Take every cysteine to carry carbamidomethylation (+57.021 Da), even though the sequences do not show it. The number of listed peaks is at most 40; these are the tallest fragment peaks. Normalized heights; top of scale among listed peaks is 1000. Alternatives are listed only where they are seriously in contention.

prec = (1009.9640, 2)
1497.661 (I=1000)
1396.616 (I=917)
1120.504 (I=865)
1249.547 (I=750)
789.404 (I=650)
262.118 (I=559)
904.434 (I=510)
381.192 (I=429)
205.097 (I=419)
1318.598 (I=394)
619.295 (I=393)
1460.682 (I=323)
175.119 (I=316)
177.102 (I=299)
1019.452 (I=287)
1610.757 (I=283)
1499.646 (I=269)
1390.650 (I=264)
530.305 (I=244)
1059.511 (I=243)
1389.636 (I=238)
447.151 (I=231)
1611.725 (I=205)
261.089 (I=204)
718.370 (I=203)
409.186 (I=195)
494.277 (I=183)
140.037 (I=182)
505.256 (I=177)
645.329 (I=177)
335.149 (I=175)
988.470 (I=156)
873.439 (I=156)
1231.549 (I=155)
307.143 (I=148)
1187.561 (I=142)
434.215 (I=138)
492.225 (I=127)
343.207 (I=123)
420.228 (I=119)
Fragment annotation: y1 (175.12) | a2 (177.10) | b2 (205.10) | b3 (262.12) | y2 (335.15) | a4 (381.19) | b4 (409.19) | y3 (434.22) | y4 (505.26) | y5 (619.30) | y6 (718.37) | y7 (789.40) | y8 (904.43) | y9 (1019.45) | y10 (1120.50) | y11 (1249.55) | y12 (1396.62) | y13 (1497.66) | y14 (1610.76)
Best hit: GFGFLTFETDDAVNAVCR
Probability correct: 99%
Mods: only the fixed ones
Theoretical neutral mass: 2017.9204 Da
Share of listed intensity explained: 67%
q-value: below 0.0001
Protein match: RRM domain-containing protein (DPMN_103556, A0A9D4JZA4)
Position in protein: 184-201
Observed mass: 2017.913 Da
Order not fixed by the main ion series: G1-F2

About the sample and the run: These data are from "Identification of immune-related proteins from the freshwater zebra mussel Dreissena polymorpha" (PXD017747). The origin of the sample is Dreissena polymorpha. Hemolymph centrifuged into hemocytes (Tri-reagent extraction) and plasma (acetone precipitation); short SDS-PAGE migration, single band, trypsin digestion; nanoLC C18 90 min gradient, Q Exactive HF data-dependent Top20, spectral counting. Protease used: trypsin. Note that the instrument was Q Exactive HF.